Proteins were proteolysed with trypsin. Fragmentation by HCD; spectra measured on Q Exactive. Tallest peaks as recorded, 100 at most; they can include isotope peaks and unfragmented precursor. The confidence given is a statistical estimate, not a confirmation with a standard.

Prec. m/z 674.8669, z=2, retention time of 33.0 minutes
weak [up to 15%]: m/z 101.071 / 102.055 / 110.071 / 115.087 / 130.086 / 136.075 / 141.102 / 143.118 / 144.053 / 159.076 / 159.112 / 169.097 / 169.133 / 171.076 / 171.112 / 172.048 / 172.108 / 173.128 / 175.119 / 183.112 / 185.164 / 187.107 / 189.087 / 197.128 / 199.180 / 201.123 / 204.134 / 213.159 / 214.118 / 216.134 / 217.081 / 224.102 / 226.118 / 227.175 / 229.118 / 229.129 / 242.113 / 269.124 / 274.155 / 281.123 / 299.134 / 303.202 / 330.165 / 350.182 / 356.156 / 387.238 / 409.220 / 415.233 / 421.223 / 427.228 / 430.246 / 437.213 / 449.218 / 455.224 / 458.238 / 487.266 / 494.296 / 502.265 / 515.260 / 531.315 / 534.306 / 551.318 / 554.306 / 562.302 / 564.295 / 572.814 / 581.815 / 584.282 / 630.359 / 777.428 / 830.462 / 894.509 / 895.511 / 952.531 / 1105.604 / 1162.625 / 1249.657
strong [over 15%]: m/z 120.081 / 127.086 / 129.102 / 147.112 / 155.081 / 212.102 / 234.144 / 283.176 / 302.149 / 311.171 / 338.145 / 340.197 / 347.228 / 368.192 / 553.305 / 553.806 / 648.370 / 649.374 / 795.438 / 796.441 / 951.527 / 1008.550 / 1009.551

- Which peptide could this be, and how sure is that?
  VSGPGGVFPGFISK (99%)

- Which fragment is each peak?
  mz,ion
120.081,Imm-F
127.086,internal GP-28
129.102,y1-18
130.086,y1-17
147.112,y1
155.081,internal GP
159.112,a2
169.097,b2-18
173.128,internal IS-28
183.112,internal IS-18
187.107,b2
201.123,internal IS
212.102,internal GPG
214.118,internal GGV
216.134,a3
224.102,internal SGP-18
226.118,b3-18
234.144,y2
242.113,internal SGP
269.124,internal GPGG
299.134,internal SGPG
302.149,internal FPG
311.171,internal PGGV
347.228,y3
415.233,internal PGFI
427.228,a6
437.213,b6-18
449.218,internal FPGF
455.224,b6
458.238,internal PGGVF
494.296,y4
502.265,internal PGFIS
551.318,y5
553.305,y11^2+
553.806,y11^2+ iso1
554.306,y11^2+ iso2
572.814,y12-18^2+
581.815,y12^2+
630.359,y6-18
648.370,y6
649.374,y6 iso1
777.428,y7-18
795.438,y7
796.441,y7 iso1
894.509,y8
895.511,y8 iso1
951.527,y9
952.531,y9 iso1
1008.550,y10
1009.551,y10 iso1
1105.604,y11
1162.625,y12
1249.657,y13

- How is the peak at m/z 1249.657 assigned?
  At m/z 1249.657 the ion is y13, which denotes the last 13 residues (SGPGGVFPGFISK), charge 1+.

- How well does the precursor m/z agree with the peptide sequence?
  Theory gives m/z 674.8666; the error is then +0.4 ppm.